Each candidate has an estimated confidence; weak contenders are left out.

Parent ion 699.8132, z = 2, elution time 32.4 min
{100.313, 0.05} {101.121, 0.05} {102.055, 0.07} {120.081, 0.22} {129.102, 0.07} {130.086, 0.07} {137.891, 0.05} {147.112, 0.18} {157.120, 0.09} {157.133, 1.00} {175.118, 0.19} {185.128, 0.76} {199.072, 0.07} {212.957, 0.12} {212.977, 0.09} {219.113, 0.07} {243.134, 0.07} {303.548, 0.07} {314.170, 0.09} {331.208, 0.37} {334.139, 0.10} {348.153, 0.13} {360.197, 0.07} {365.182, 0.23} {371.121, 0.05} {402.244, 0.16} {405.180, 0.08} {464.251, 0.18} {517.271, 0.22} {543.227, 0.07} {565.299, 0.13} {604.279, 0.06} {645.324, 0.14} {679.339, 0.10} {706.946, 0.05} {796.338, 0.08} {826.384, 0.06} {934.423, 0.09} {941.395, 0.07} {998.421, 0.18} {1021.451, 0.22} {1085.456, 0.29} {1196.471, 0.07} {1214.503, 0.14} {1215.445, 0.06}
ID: ALESGDM[+15.9949]NTVW[+31.9898]K
P(correct): 0.90
Calculated mass: 1397.6133 Da | Precursor mass error: -1.0 ppm | Share of listed intensity explained: 64% | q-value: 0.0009 | Source protein: Ras GTPase-activating-like protein IQGAP1 (IQGAP1, A0A3Q1MIB0) | Residues: 466-477
Explained peaks:
102.055	imm. E
129.102	y1-H2O
130.086	y1-NH3
147.112	y1
157.133	a2
185.128	b2
243.134	int(LE)
314.170	b3
348.153	y2-NH3
365.182	y2
405.180	y6-NH3++
464.251	y3
543.227	y9++
565.299	y4
679.339	y5
826.384	y6
934.423	y8-CH4SO
941.395	y7
998.421	y8
1021.451	y9-CH4SO
1085.456	y9
1196.471	y10-H2O
1214.503	y10

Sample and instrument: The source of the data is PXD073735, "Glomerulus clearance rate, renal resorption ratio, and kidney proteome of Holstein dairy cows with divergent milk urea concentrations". Source organism: Bos taurus. The sample: strain: German Holstein; material: kidney cortex and medulla; medium: total mixed ration, 15% crude protein. Proteins were digested with trypsin. The data come from Q Exactive HF.